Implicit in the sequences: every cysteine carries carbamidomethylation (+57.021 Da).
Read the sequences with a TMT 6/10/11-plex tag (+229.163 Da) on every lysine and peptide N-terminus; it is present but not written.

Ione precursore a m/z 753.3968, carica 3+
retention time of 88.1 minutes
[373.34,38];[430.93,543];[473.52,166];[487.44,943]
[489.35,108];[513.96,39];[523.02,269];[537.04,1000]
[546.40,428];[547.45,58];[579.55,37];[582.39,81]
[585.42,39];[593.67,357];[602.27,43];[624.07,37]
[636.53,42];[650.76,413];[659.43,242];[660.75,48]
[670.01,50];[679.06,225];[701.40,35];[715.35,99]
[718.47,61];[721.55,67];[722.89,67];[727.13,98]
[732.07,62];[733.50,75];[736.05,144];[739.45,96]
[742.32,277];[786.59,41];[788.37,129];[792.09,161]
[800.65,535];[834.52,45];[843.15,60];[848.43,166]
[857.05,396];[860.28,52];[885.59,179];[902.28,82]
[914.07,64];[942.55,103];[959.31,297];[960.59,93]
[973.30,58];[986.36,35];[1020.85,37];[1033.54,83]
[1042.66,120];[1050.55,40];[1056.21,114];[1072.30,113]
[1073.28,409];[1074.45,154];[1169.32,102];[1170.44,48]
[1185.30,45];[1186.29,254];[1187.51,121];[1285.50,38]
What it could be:
* SQHYDLVLNGNEIGGGSIR (confidence 0.99)
Mods: only the fixed ones; Molecular formula: C94[13C]4H157N28[15N]O32; Calculated mass: 2257.1654 Da; Mass error: +1.4 ppm; Share of listed intensity explained: 75%; Cleavages seen: 15 of 18; Neutral mass: 2257.169 Da; Order not fixed by the main ion series: S1-H3, S17-I18
Fragment assignments:
- 537.04: y11++ or b7++
- 487.44: b6++
- 430.93: b5++
- 800.65: b12++
- 546.40: y6
- 650.76: b9++
- 1073.28: y11
- 857.05: b13++
- 593.67: y12++
- 959.31: y10
- 1186.29: y12
- 659.43: y7
- 679.06: b10++
- 885.59: b14++
- 848.43: b13-NH3++ or b13-H2O++
- 1074.45: y11 13C
- 736.05: b11++
- 788.37: y8
- 1042.66: b18++
- 1072.30: b7
- 489.35: y5
- 942.55: b16++
- 1033.54: b18-H2O++
- 902.28: y9
- 582.39: b3
- 914.07: b15++
- 973.30: b6
- 547.45: y6 13C
- 860.28: b5
- 373.34: b4++
- 1285.50: y13

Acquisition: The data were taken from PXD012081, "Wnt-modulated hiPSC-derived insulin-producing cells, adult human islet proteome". The sample was sourced from Homo sapiens. Experimental condition: run type: fraction series; material: hiPSC-derived pancreatic endocrine cells and adult pancreatic islets (mixed in TMT pool); extract: basic pH reversed-phase peptide fraction. Digest: trypsin. Tandem mass spectra were obtained on Orbitrap Fusion by means of CID fragmentation. Fragments were measured at unit resolution, so match them within 0.5 m/z.